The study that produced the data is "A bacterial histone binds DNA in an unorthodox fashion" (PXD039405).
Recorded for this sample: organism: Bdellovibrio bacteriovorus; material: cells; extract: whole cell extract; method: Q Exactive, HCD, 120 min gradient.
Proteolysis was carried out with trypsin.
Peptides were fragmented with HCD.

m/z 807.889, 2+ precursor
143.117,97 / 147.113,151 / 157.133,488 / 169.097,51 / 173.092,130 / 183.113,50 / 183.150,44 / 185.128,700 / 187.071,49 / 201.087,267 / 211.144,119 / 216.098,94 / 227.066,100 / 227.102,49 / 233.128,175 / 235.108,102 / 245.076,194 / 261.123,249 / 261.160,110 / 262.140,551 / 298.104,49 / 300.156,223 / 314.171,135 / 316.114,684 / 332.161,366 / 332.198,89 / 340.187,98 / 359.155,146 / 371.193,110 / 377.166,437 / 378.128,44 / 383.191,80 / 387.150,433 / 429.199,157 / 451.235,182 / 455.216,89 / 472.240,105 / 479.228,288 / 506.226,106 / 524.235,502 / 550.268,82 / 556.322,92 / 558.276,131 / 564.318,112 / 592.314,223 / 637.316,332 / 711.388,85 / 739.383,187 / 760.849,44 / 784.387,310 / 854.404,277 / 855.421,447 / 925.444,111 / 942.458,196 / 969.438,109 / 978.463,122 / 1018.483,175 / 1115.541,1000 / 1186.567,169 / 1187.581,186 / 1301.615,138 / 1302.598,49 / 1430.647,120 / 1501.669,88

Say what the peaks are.
147.113 is y1; 157.133 is a2; 169.097 is int AP; 173.092 is int AE-CO; 185.128 is b2; 187.071 is int DA; 201.087 is int AE; 227.066 is int ED-H2O; 233.128 is int PY-CO; 235.108 is int YA; 245.076 is int ED; 261.123 is int PY; 261.160 is int FL; 262.140 is y2; 298.104 is int AED-H2O; 314.171 is b3; 316.114 is int AED; 332.161 is int APY; 332.198 is int AFL; 359.155 is y3-H2O; 377.166 is y3; 378.128 is int FN[+0.9840]D; 387.150 is int AEDA; 429.199 is b4; 479.228 is int PYAF; 506.226 is y4-H2O; 524.235 is y4; 558.276 is y9(2+); 592.314 is int PYAFL; 637.316 is y5; 739.383 is int PYAFLF; 784.387 is y6; 855.421 is y7; 978.463 is b9; 1018.483 is y8; 1115.541 is y9; 1186.567 is y10; 1301.615 is y11; 1430.647 is y12; 1501.669 is y13

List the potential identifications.
1. IAEDAPYAFLFN[+0.9840]DK: 99%

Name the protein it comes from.
Peptide ABC transporter substrate-binding protein (AZI85_11030, A0A150WCA6, Bdellovibrio bacteriovorus), residues 496 to 509; it is shared, with other genes numbering 3.

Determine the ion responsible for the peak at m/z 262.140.
Ion y2 is the peak at m/z 262.140: the last 2 residues (DK), charge 1+.

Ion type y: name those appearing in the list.
y1, y2, y3, y4, y5, y6, y7, y8, y9, y10, y11, y12 and y13.